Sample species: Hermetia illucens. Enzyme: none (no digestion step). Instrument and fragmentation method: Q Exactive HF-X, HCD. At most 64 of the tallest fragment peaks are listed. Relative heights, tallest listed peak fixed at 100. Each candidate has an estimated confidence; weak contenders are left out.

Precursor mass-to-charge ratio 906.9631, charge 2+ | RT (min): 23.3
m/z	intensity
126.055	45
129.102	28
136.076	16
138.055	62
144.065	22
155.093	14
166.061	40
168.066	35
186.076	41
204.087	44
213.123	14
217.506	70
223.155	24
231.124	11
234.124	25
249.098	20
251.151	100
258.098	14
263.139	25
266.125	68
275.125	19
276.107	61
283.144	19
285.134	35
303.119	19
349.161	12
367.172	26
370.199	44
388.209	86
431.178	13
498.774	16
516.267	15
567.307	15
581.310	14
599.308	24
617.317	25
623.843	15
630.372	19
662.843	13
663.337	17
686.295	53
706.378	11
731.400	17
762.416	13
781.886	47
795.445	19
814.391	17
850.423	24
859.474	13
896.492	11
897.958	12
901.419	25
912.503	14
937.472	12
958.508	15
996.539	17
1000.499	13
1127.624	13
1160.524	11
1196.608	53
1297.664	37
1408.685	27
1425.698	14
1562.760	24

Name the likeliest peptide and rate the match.
1. IHHQTPVVSKHFYGY (0.99)

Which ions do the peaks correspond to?
136.08 immonium Y | 223.16 a2 | 251.15 b2 | 266.13 HQ internal | 275.13 HH internal | 285.13 HF internal | 349.16 HQT-H2O internal | 367.17 HQT internal | 370.20 b3-H2O | 388.21 b3 | 516.27 b4 | 599.31 b5-H2O | 617.32 b5 | 623.84 b11-H2O++ | 686.30 y5 | 706.38 b12++ | 781.89 y13++ | 814.39 y6 | 850.42 y14++ | 897.96 p-H2O++ | 901.42 y7 | 912.50 b8 | 1000.50 y8 | 1127.62 b10 | 1196.61 y10 | 1297.66 y11 | 1408.69 y12-NH3 | 1425.70 y12 | 1562.76 y13

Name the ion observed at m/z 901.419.
m/z 901.419 is assigned as y7, that is, the last 7 residues (SKHFYGY), charge 1+.

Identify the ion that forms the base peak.
The ion b2 gives the peak at m/z 251.151; it corresponds to the first 2 residues (IH), charge 1+.

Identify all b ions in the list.
b2, b3, b4, b5, b8, b10 and b12.